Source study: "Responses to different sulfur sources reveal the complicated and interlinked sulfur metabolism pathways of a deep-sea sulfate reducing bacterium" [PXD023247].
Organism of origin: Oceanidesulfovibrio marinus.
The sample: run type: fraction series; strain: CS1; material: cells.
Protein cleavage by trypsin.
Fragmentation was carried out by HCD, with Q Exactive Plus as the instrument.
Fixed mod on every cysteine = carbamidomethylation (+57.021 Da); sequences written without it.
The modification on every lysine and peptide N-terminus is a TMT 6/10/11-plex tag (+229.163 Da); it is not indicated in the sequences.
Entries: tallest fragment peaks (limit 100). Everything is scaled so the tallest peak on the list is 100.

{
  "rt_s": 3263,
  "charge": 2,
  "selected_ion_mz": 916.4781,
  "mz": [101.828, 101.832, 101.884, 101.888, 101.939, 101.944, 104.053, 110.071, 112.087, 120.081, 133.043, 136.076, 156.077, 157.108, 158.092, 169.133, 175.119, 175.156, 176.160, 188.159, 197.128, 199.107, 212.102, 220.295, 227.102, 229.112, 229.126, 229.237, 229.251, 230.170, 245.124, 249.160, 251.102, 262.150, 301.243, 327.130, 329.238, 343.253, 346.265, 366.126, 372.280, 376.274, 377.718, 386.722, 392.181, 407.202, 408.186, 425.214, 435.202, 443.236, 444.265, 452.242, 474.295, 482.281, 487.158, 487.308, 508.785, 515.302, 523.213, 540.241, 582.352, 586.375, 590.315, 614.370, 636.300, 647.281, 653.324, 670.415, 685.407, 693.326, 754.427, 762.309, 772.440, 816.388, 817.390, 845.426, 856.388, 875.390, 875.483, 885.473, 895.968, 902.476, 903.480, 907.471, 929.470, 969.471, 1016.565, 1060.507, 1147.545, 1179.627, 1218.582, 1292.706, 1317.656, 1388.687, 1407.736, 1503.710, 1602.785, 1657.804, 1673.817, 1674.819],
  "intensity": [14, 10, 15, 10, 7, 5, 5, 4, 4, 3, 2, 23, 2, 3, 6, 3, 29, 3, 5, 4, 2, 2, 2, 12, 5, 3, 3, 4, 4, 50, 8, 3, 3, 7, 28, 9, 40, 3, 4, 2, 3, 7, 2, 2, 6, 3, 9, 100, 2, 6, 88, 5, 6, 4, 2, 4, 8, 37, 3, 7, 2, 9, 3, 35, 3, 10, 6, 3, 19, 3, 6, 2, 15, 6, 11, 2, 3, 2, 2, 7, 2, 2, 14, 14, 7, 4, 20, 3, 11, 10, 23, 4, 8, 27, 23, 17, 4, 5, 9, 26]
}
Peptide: VDAVASMLYLDYSR
Est. probability: 0.99
Modified residues: only the fixed ones
Monoisotopic mass: 1830.9389 Da
Precursor mass error: +1.5 ppm
Intensity explained: 73%
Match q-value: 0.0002
Protein match: 1,4-alpha-glucan branching enzyme GlgB (glgB, A0A6M4X8Z9)
Position in protein: 317-330
Protein's organism: Oceanidesulfovibrio marinus
Order not shown by the fragments: none
Fragment ions:
104.05,imm. M
112.09,imm. R-NH3
136.08,imm. Y
157.11,y1-H2O
158.09,y1-NH3
175.12,y1
230.17,whole tag
245.12,y2-NH3
251.10,int. YS
262.15,y2
301.24,a1
329.24,b1
366.13,int. DYS
392.18,int. YLD
407.20,y3-H2O
408.19,y3-NH3
425.21,y3
444.27,b2
487.31,a3
515.30,b3
523.21,y4-NH3
540.24,y4
586.38,a4
614.37,b4
636.30,y5-NH3
653.32,y5
685.41,b5
754.43,b6-H2O
772.44,b6
816.39,y6
875.48,a7
885.47,b7-H2O
903.48,b7
907.47,precursor-H2O++
929.47,y7
1016.57,b8
1060.51,y8
1147.55,y9
1179.63,b9
1218.58,y10
1292.71,b10
1317.66,y11
1388.69,y12
1407.74,b11
1503.71,y13